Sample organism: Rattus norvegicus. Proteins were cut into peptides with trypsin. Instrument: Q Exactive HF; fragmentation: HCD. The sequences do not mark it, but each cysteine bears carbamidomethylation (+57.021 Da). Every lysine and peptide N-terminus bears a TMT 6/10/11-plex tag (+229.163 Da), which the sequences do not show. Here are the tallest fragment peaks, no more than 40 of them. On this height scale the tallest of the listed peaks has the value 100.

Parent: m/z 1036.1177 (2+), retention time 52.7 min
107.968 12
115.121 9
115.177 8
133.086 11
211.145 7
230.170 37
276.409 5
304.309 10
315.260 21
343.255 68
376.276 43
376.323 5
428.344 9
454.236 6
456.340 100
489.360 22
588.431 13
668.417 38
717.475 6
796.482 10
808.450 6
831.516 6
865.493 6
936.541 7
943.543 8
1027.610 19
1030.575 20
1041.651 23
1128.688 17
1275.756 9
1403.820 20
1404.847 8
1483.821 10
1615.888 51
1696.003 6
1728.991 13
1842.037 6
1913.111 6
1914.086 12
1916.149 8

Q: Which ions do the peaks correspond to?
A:
- 211.15: internal-LP
- 230.17: cleaved tag
- 315.26: a1
- 343.26: b1
- 376.28: y1
- 428.34: a2
- 456.34: b2
- 489.36: y2
- 588.43: y3
- 668.42: b4
- 717.48: y4
- 796.48: b5
- 808.45: y12++
- 831.52: y5
- 943.54: b6
- 1027.61: parent-NH3++
- 1030.58: b7
- 1041.65: y7
- 1128.69: y8
- 1275.76: y9
- 1403.82: y10
- 1483.82: b11
- 1615.89: y12
- 1728.99: y13

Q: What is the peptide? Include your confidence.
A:
- ILPDQFSPLNEVLK (99%)

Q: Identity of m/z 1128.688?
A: The peak at m/z 1128.688 is y8: the last 8 residues (SPLNEVLK), charge 1+.

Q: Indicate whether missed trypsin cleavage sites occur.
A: Count: 0.

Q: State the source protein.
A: DmX-like protein 1 (Dmxl1, A0A8I5ZU67), residues 3044 to 3057.